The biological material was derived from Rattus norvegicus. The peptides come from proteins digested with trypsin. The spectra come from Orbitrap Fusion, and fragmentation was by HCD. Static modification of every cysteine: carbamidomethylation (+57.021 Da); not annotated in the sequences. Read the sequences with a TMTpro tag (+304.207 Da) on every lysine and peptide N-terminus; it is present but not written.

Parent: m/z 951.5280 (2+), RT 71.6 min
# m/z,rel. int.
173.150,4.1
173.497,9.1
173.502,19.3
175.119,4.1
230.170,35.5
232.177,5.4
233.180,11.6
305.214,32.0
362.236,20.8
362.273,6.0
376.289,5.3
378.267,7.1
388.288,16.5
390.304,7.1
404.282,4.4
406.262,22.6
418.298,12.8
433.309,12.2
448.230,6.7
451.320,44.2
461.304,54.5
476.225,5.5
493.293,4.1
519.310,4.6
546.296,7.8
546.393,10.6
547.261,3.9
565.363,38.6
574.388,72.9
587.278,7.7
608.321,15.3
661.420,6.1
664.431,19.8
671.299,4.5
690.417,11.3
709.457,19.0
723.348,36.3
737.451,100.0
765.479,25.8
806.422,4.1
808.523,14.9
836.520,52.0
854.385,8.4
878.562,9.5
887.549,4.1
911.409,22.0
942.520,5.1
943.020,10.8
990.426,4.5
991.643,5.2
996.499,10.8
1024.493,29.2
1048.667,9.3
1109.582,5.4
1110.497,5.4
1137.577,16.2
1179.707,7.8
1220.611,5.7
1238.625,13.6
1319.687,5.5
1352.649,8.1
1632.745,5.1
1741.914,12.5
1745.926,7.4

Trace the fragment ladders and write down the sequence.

At charge 2+, a precursor m/z of 951.5280 gives a neutral mass of 1901.041 Da.

y series, read from the C-terminus, beginning at water plus a proton (19.018):
y1 451.320: +432.302 = K(+304.21)
y2 565.363: +114.043 = N
y3 664.431: +99.068 = V
y4 765.479: +101.048 = T
y5 878.562: +113.083 = L/I
y6 991.643: +113.081 = L/I
y7 1048.667: +57.024 = G
y8 1179.707: +131.040 = M
End of the y ladder to MH+: 722.34 = an unread stretch

b series, read from the N-terminus, starting from a proton (1.007):
b1 406.262: +405.255 = T with the terminal +304.21
b2 493.293: +87.031 = S
b3 608.321: +115.028 = D
b4 723.348: +115.027 = D
b5 854.385: +131.037 = M
b6 911.409: +57.024 = G
b7 1024.493: +113.084 = L/I
b8 1137.577: +113.084 = L/I
b9 1238.625: +101.048 = T
Between the last b ion and the whole peptide (MH+ - H2O): 645.41 = an unread stretch

The matched peptide is TSDDMGLLTVNK, calculated mass 1901.043 Da. Telling L from I takes more than these masses.

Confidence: near certain
Fragment matches: [(305.214, "whole tag"), (378.267, "a1"), (406.262, "b1"), (433.309, "y1-H2O"), (451.320, "y1"), (493.293, "b2"), (565.363, "y2"), (608.321, "b3"), (664.431, "y3"), (723.348, "b4"), (765.479, "y4"), (854.385, "b5"), (878.562, "y5"), (911.409, "b6"), (942.520, "prec-H2O^2"), (943.020, "prec-NH3^2"), (991.643, "y6"), (996.499, "a7"), (1024.493, "b7"), (1048.667, "y7"), (1109.582, "a8"), (1137.577, "b8"), (1179.707, "y8"), (1220.611, "b9-H2O"), (1238.625, "b9"), (1319.687, "b10-H2O")]